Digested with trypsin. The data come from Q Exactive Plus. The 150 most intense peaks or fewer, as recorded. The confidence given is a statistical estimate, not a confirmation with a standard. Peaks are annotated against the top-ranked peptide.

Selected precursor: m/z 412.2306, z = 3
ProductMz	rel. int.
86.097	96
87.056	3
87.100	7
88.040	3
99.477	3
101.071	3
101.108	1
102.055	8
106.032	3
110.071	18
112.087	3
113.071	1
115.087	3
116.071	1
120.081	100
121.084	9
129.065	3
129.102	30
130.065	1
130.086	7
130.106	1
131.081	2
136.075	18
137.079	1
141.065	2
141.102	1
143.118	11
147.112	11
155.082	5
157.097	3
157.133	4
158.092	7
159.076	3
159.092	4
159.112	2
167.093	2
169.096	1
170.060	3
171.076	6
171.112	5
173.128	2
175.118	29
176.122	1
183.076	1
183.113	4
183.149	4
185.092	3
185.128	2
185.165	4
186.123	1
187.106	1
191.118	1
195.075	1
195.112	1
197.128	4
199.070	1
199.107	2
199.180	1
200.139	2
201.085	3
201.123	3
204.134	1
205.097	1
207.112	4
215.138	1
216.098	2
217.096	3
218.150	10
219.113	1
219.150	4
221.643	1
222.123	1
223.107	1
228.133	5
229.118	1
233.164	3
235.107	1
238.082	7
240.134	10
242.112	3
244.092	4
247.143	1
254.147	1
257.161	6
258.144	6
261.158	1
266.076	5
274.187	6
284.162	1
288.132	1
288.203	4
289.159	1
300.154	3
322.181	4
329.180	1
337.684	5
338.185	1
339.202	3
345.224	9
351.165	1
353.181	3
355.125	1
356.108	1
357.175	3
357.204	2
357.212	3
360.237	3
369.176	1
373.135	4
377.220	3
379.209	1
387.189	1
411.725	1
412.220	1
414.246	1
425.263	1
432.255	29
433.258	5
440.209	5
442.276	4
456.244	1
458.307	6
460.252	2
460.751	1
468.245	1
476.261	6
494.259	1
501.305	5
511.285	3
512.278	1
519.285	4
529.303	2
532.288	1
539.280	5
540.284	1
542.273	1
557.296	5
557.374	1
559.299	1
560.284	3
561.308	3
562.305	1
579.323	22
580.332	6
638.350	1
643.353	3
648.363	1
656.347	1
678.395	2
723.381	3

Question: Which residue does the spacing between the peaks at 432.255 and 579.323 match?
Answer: The gap amounts to 147.068; the matching residue is phenylalanine (F) at residue mass 147.068.

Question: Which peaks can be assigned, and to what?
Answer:
mz,ion
101.108,K immonium
102.055,a1
112.087,R-NH3 immonium
120.081,F immonium
121.084,F immonium isotope
158.092,y1-NH3
175.118,y1
176.122,y1 isotope
185.092,b3-H2O++
240.134,b2-H2O
257.161,y2-NH3
258.144,b2
274.187,y2
300.154,int EAV
329.180,int KEA
345.224,y3
369.176,b3-H2O
387.189,b3
414.246,y4-H2O
432.255,y4
433.258,y4 isotope
440.209,b4-H2O
539.280,b5-H2O
540.284,b5-H2O isotope
557.296,b5
561.308,y5-H2O
579.323,y5
580.332,y5 isotope
638.350,b6-H2O
678.395,y6

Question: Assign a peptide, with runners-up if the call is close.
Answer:
  EKEAVVFSAVR [0.99]